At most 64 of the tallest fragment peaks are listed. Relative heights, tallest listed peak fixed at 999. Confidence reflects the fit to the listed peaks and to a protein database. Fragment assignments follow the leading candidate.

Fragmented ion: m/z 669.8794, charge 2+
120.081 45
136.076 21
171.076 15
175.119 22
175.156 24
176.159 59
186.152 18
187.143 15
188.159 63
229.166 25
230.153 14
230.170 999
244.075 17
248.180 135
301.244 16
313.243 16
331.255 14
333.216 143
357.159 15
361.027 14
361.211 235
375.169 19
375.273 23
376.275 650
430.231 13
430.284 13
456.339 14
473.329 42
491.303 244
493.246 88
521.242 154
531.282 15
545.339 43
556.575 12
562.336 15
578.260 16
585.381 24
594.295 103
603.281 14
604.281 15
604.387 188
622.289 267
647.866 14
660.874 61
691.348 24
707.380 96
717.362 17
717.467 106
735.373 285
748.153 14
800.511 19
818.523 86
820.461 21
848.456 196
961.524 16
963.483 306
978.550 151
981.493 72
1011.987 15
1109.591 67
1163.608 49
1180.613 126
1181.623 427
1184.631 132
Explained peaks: y1 +K[+229.1629] at 376.275, y2 +D at 491.303, y3 +I at 604.387, y4 +L at 717.467, y5 +T at 818.523, y6 +C[+57.0215] at 978.550, b1 +[+229.1629]-M at 361.211, b2 +C[+57.0215] at 521.242, b3 +T at 622.289, b4 +L at 735.373, b5 +I at 848.456, b6 +D at 963.483, y5-H2O at 800.511, y6-NH3 at 961.524, b3-H2O at 604.281, b4-H2O at 717.362, a1 at 333.216, a2 at 493.246, a3 at 594.295, a4 at 707.380, a5 at 820.461, precursor-H2O^2+ at 660.874, internal C[+57.0215]TL-H2O at 357.159, internal C[+57.0215]TL at 375.169, tag ion at 230.170
Assignment: [+229.1629]-MC[+57.0215]TLIDK[+229.1629] [0.99]
Modifications: a TMT 6/10/11-plex tag on the N-terminus, carbamidomethylation on C2 and a TMT 6/10/11-plex tag on K7; Elemental formula: C52[13C]8H105N11[15N]2O16S2; Theoretical neutral mass: 1337.7453 Da; Precursor error: -0.8 ppm; Source protein: Coatomer subunit alpha (COPA, P53621); Location: 40-46; Taxon: Homo sapiens; Order taken from the database: none

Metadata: The material is from Homo sapiens. Experimental condition: material: lung tissue; clinical group: never-smoker lung adenocarcinoma without EGFR or ALK alteration; extract: tryptic peptides, high-pH reversed-phase fraction, global proteome; fraction: 15. The protein sample was treated with trypsin for digestion. Data were collected with HCD fragmentation on Q Exactive.